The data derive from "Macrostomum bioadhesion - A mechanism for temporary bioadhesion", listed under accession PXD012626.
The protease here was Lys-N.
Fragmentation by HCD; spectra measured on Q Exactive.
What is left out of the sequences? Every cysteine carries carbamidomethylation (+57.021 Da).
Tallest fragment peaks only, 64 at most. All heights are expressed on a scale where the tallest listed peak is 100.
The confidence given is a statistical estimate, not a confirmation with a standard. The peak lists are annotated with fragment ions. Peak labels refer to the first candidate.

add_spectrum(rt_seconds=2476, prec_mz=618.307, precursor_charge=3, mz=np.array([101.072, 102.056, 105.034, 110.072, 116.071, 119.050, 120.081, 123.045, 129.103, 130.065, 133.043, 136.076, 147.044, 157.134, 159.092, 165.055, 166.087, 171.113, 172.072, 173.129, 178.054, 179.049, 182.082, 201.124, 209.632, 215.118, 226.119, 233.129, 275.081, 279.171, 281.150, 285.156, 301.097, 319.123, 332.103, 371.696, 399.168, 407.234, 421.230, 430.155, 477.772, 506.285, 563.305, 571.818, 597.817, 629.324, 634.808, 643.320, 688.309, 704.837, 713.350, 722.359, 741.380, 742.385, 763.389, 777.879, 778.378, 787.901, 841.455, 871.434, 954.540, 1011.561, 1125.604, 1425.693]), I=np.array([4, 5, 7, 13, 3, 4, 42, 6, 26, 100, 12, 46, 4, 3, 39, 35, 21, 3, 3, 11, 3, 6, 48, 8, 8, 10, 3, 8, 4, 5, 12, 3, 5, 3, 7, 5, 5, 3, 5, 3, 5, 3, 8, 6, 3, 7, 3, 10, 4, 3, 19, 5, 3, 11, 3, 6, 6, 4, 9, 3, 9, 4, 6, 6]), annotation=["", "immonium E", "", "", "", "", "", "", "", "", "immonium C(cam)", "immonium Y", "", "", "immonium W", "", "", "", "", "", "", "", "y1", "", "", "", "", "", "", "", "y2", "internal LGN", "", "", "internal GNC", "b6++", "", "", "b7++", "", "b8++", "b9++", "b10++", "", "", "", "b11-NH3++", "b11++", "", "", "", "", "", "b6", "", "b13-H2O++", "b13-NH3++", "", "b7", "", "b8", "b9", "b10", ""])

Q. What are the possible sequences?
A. KVRENDVLGNCWTVY
Estimated confidence: 99%
Could also be: none found

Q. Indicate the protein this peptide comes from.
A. Vitellogenin domain-containing protein (BOX15_Mlig024341g3, A0A267GF58), residues 192 to 206; it is shared, with other genes numbering 4.

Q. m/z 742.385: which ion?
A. The peak at m/z 742.385 is b6: the first 6 residues (KVREND), charge 1+.

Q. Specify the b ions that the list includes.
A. b6, b7, b8, b9, b10 and b11.

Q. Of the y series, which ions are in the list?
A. y1 and y2.